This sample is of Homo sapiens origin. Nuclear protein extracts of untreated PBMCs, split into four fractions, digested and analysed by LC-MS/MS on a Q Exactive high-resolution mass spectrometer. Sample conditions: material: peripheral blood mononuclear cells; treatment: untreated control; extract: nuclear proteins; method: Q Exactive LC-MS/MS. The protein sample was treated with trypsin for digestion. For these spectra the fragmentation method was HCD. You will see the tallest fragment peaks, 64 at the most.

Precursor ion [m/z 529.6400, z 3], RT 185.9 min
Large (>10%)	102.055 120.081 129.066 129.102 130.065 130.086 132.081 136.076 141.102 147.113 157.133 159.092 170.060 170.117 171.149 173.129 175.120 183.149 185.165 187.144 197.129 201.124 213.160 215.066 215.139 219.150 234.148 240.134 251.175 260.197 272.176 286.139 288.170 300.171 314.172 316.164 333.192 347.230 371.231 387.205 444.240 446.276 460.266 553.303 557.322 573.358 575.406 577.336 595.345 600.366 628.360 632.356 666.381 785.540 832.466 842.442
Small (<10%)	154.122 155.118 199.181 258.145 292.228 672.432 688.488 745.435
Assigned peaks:
- 147.113: y1
- 333.192: y2
- 446.276: y3
- 632.356: y4
- 745.435: y5
- 832.466: y6
- 129.102: y1-H2O
- 130.086: y1-NH3
- 316.164: y2-NH3
- 595.345: b5-H2O
- 666.381: b6-H2O
- 102.055: a1
- 215.139: a2
- 371.231: internal IEK
- 387.205: internal SLW
- 159.092: immonium W
Sequence: EIEKLAASLWLWK - fairly confident
Modifications: none
Molecular formula: C77H119N17O19
Precursor error: +7.1 ppm
Intensity explained: 40%
Source protein: Activity-dependent neuroprotector homeobox protein (ADNP, Q9H2P0)
Species: Homo sapiens